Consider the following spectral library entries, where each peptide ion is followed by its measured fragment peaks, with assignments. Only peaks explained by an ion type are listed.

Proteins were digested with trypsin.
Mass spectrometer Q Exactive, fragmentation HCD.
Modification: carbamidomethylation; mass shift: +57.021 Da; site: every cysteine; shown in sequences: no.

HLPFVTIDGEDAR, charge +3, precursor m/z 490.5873
120.081 = 100.0 [imm. F], 110.072 = 48.7 [imm. H],
662.275 = 41.5 [y6], 251.151 = 39.9 [b2],
246.157 = 37.9 [y2], 175.119 = 37.6 [y1],
547.249 = 26.5 [y5], 102.056 = 23.0 [imm. E],
677.380 = 21.1 [b6-H2O], 495.270 = 19.3 [b4],
223.156 = 18.6 [a2], 330.166 = 12.3 [internal TID],
594.339 = 11.2 [b5], 158.092 = 9.9 [y1-NH3]
Conf.: 99%

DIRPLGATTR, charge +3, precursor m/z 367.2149
201.124 = 100.0 [a2], 436.260 = 73.1 [y8++],
175.119 = 72.6 [y1], 377.215 = 62.7 [y3],
505.274 = 59.3 [y5], 385.220 = 58.9 [b3],
276.167 = 29.4 [y2], 652.381 = 26.8 [b6],
448.252 = 20.5 [y4], 158.093 = 20.0 [y1-NH3],
112.087 = 17.5 [imm. R-NH3], 487.264 = 16.6 [y5-H2O],
427.254 = 15.9 [y8-H2O++], 482.273 = 14.5 [b4],
193.114 = 12.5 [b3++], 715.408 = 11.8 [y7],
101.072 = 11.7 [internal GA-CO], 259.140 = 11.7 [y2-NH3],
157.108 = 10.5 [y1-H2O], 229.116 = 9.2 [b2],
244.134 = 9.1 [y5-H2O++], 618.357 = 8.2 [y6],
129.066 = 7.1 [internal GA], 624.385 = 7.0 [a6],
424.268 = 5.9 [internal RPLG]
Conf.: 99%

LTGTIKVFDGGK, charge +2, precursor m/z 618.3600
120.081 = 100.0 [imm. F], 129.103 = 39.0 [y1-H2O],
486.294 = 32.2 [b5], 261.161 = 24.9 [y3],
376.188 = 22.4 [y4], 975.556 = 22.0 [b9],
254.151 = 17.8 [b3-H2O], 187.145 = 16.6 [a2],
614.390 = 15.5 [b6], 215.140 = 15.0 [b2],
197.129 = 11.3 [b2-H2O], 147.113 = 11.0 [y1],
1003.566 = 9.4 [y10-H2O], 362.173 = 8.9 [internal VFD],
860.532 = 8.3 [b8], 130.087 = 6.5 [y1-NH3],
187.108 = 6.0 [y2-NH3], 713.464 = 5.8 [b7]
Conf.: 99%